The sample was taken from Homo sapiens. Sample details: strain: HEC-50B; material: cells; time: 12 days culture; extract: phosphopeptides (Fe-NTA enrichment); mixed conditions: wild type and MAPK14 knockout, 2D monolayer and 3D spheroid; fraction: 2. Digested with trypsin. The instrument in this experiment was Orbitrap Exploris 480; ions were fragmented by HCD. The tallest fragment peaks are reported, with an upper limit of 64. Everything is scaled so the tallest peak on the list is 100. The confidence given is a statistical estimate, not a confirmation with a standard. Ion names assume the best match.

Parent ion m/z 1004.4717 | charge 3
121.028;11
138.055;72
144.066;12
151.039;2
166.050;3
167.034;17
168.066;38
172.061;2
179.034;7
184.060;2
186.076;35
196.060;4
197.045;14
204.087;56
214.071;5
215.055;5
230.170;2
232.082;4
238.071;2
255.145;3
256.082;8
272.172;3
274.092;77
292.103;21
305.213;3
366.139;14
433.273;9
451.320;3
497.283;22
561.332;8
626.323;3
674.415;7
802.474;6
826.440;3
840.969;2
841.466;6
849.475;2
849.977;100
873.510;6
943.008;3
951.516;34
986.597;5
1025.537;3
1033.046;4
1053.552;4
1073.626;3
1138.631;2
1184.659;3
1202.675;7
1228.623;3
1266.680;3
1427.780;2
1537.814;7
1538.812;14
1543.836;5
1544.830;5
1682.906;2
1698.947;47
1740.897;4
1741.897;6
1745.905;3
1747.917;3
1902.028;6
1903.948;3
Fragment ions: 272.172 = y2 | 497.283 = y4 | 626.323 = y5 | 826.440 = y7 | 1025.537 = y9 | 1138.631 = y10 | 1266.680 = y11 | 433.273 = b1 | 561.332 = b2 | 674.415 = b3 | 802.474 = b4 | 873.510 = b5 | 986.597 = b6 | 1073.626 = b7 | 1202.675 = b8 | 1427.780 = b10 | 255.145 = y2-NH3 | 1184.659 = b8-H2O | 138.055 = HexNAc fragment oxonium | 144.066 = HexNAc fragment oxonium | 168.066 = HexNAc-2H2O oxonium | 186.076 = HexNAc-H2O oxonium | 204.087 = HexNAc oxonium | 274.092 = NeuAc-H2O oxonium | 292.103 = NeuAc oxonium | 366.139 = HexHexNAc oxonium | 849.977 = Y0 2+ | 951.516 = Y1 2+ | 1698.947 = Y0 | 1902.028 = Y1 | 305.213 = whole tag
Peptide candidates:
- [TMTpro]-QQLQALS[Glycan:O-HexNAc2Hex2NeuAc2]EPQPR [0.90]
Modified residues: a TMTpro tag on the N-terminus and O-linked sugar of composition HexNAc2Hex2NeuAc2 on S7
Molecular formula: C117[13C]7H204N24[15N]2O59
Explained intensity: 78%
Cleavages seen: 9 of 11
Protein's organism: Homo sapiens
Stretches of unproven order: P9-Q10, P11-R12